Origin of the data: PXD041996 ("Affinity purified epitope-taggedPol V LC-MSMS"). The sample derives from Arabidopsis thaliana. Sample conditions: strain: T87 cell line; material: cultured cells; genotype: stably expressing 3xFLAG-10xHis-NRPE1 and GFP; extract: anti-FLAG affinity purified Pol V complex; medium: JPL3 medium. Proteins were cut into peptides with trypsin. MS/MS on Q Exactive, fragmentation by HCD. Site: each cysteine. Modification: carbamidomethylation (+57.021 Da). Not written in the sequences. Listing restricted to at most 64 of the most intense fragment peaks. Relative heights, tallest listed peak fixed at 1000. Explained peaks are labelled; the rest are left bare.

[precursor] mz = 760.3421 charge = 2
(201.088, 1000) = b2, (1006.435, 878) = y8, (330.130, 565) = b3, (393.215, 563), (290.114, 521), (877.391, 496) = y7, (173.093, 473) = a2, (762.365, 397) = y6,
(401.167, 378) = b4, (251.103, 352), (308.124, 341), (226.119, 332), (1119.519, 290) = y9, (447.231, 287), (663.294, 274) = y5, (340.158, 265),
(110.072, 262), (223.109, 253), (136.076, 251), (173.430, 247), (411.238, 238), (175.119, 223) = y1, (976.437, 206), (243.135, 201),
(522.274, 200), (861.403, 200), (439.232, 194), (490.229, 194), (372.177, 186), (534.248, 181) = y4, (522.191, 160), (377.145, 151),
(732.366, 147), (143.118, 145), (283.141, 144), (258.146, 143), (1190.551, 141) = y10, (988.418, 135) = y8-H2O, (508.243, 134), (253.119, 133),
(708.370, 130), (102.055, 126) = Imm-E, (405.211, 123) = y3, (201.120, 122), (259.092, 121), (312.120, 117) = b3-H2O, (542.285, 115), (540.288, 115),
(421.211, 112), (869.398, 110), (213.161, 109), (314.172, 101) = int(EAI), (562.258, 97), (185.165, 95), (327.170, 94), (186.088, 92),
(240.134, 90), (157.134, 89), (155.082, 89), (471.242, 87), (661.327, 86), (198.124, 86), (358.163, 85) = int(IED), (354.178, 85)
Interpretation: AEEAIEDVEETER 99%
Formula: C61H98N16O29
Precursor error: +0.7 ppm
Backbone bonds with an ion: 10 of 12
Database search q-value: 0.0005